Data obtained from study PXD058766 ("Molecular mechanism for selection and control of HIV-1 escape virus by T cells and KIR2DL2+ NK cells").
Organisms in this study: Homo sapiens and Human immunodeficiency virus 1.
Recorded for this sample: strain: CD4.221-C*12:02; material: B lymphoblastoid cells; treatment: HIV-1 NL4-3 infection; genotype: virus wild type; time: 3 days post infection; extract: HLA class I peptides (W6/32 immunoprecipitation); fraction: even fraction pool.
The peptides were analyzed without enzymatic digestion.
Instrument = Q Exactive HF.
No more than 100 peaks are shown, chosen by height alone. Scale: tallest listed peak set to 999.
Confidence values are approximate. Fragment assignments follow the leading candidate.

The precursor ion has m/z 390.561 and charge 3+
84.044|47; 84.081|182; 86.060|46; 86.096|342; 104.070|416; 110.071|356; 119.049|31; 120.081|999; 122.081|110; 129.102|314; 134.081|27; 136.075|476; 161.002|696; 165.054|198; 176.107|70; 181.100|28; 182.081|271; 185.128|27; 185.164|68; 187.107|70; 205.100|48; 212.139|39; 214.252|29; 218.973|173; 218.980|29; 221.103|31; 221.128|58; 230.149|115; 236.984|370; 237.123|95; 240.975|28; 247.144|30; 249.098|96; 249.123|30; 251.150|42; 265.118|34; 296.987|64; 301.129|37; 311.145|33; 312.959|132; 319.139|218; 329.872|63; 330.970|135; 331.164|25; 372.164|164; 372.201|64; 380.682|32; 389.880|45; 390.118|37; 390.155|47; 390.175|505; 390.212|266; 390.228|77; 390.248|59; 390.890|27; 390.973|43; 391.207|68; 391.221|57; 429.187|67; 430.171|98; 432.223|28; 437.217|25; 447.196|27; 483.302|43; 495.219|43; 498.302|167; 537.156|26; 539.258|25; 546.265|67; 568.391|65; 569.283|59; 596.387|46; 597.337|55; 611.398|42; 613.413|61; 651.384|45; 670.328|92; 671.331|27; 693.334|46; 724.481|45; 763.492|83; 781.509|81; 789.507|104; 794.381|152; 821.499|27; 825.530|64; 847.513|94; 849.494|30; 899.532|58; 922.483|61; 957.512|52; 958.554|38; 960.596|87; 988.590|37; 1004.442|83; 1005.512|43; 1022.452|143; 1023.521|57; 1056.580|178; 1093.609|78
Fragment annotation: y1 182.081 | y7 957.512 | y8 1056.580 | b4 483.302 | b5 596.387 | b6 724.481 | b7 825.530 | b8 988.590 | a2 185.164 | a5 568.391 | a8 960.596 | immonium K-NH3 84.081 | immonium L/I 86.096 | immonium Y 136.075
First choice: LVRNIKTYY, 99%
Mods: none
Molecular formula: C55H88N14O14
Theoretical neutral mass: 1168.6604 Da
Cleavages seen: 7 of 8
Protein's organism: Homo sapiens
Neutral mass: 1168.661 Da
Order not fixed by the main ion series: R3-N4